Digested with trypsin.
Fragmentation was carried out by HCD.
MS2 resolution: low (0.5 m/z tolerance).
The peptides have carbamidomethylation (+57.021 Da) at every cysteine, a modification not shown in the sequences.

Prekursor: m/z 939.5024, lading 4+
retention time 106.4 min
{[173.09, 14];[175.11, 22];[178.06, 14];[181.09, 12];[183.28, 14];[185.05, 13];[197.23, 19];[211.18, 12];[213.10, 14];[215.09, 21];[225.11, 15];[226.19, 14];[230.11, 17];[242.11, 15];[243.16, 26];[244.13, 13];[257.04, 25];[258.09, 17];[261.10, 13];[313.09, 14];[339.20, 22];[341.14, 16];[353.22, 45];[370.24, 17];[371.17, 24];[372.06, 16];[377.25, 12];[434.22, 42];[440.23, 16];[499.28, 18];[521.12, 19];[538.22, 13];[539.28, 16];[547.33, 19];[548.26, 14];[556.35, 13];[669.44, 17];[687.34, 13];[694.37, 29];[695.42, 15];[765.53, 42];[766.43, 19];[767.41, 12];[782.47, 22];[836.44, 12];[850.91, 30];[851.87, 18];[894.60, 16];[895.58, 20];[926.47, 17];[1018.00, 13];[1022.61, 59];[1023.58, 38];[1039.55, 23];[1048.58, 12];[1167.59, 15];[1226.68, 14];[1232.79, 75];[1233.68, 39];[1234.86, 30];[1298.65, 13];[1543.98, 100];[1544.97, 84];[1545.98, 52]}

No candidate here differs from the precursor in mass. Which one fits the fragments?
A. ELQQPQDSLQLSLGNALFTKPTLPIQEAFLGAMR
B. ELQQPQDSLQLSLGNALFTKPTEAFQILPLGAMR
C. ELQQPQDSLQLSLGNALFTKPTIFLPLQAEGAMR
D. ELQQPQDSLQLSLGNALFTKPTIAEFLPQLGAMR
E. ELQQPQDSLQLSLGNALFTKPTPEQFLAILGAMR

Option A. Matched b and y ions stand at 17 for A, 12 for B, 12 for C, 13 for D and 12 for E.

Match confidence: 99%
Fragment matches: 1543.98 is y(14); 1544.97 is y(14) 13C; 1232.79 is y(11); 1022.61 is y(9); 353.22 is b(3)-H2O; 434.22 is y(4); 765.53 is y(7); 1233.68 is y(11) 13C; 1023.58 is y(9) 13C; 694.37 is y(6); 243.16 is b(2); 371.17 is b(3); 1039.55 is b(9); 175.11 is y(1); 215.09 is a(2); 766.43 is y(7) 13C; 547.33 is y(5); 499.28 is b(4); 926.47 is b(8); 894.60 is y(8); 225.11 is b(2)-H2O; 695.42 is y(6) 13C; 1167.59 is b(10); 377.25 is y(3)